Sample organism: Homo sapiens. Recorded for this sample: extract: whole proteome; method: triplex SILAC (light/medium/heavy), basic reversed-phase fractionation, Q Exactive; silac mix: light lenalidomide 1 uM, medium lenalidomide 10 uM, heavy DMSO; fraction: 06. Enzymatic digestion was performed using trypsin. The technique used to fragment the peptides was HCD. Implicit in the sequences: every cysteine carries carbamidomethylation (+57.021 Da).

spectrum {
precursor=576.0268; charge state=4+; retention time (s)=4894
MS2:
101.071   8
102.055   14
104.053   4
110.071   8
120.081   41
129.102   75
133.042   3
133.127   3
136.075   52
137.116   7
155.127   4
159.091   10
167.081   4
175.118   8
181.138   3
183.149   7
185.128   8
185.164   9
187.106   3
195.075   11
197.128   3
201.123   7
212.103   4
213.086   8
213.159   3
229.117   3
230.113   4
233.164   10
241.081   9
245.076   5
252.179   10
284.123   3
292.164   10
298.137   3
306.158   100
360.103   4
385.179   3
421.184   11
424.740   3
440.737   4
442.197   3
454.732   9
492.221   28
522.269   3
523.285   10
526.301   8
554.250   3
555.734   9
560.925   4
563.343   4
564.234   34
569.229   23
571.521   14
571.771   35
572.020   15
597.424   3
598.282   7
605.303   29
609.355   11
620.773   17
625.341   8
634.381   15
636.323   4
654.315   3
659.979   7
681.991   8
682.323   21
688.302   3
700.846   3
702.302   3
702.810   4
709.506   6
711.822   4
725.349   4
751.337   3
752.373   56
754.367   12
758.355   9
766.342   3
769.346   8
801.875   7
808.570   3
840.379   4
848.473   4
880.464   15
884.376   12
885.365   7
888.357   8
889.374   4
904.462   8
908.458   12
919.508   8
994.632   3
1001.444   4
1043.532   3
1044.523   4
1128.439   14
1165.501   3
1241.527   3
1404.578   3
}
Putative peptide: QEGDRLSDEDLYKFLADMR (very high, 99%)
Modifications: none
Chemical formula: C98H153N27O35S
Monoisotopic mass: 2300.0743 Da
Precursor error: +1.6 ppm
Intensity explained: 61%
Cleavages seen: 13 of 18
Source protein: Dedicator of cytokinesis protein 7 (DOCK7, Q96N67)
Organism: Homo sapiens
Measured neutral mass: 2300.078 Da
Residues whose order the peaks leave open: Q1-E2, G3-L6, D10-L11
Peaks accounted for: 101.071 [a1+] | 102.055 [immonium E] | 104.053 [immonium M] | 120.081 [immonium F] | 136.075 [immonium Y] | 175.118 [y1+] | 185.128 [internal LA] | 201.123 [internal LS] | 229.117 [internal DL] | 230.113 [a2+] | 241.081 [b2-NH3+] | 245.076 [internal DE] | 292.164 [internal YK] | 306.158 [y2+] | 360.103 [internal DED] | 385.179 [b7-NH3++] | 421.184 [y3+] | 440.737 [y7++] | 442.197 [b8-H2O++] | 492.221 [y4+] | 522.269 [y8++] | 564.234 [b10-H2O++] | 569.229 [b5-NH3+] | 571.521 [prec-H2O++++] | 571.771 [prec-NH3++++] | 572.020 [prec-NH3++++ M+1] | 605.303 [y5+] | 620.773 [b11-H2O++] | 636.323 [y10++] | 681.991 [y17+++] | 700.846 [y11++] | 702.302 [b12-H2O++] | 702.810 [b12-H2O++ M+1] | 752.373 [y6+] | 758.355 [y12++] | 769.346 [b7-NH3+] | 801.875 [y13++] | 840.379 [b14-NH3++] | 880.464 [y7+] | 884.376 [b8-NH3+] | 1043.532 [y8+] | 1128.439 [b10-NH3+] | 1241.527 [b11-NH3+] | 1404.578 [b12-NH3+]